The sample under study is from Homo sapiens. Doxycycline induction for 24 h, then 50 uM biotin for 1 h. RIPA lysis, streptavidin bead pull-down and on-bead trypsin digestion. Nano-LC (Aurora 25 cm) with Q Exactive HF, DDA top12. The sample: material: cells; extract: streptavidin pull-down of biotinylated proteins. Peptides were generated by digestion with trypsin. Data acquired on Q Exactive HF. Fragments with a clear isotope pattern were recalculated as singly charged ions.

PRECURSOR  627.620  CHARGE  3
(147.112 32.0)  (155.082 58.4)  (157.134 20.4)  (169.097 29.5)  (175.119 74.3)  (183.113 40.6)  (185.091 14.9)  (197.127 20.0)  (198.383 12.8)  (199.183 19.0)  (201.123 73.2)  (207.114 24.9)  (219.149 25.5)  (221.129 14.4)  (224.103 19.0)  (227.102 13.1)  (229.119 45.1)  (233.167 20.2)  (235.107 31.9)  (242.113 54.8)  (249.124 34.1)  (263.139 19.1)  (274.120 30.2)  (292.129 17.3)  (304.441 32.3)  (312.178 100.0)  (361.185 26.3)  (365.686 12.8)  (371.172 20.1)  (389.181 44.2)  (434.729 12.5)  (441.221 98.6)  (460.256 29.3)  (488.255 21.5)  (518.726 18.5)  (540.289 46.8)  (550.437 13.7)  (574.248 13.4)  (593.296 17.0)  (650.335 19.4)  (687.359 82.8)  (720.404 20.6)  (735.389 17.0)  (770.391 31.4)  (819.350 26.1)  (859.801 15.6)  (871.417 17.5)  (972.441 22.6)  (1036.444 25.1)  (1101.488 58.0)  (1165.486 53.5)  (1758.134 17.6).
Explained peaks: 175.119 -> y1; 312.178 -> y2; 441.221 -> y3; 540.289 -> y4; 687.359 -> y5; 1036.444 -> y8; 518.726 -> y8++; 1165.486 -> y9; 229.119 -> b2; 770.391 -> y6-CH4SO; 574.248 -> y9-H2O++; 201.123 -> a2; 224.103 -> int PGS-H2O; 242.113 -> int PGS; 274.120 -> int GSF-H2O; 292.129 -> int GSF; 389.181 -> int PGSF
Rank 1: LDPGSFVESDM(+15.99)FVEHR
Reliability: secure
Modified residues: oxidation on M11
Matched intensity: 50%
Cleavages seen: 8 of 15
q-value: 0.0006
Protein match: Propionyl-CoA carboxylase beta chain, mitochondrial (PCCB, P05166)
Protein's organism: Homo sapiens
Observed mass: 1879.838 Da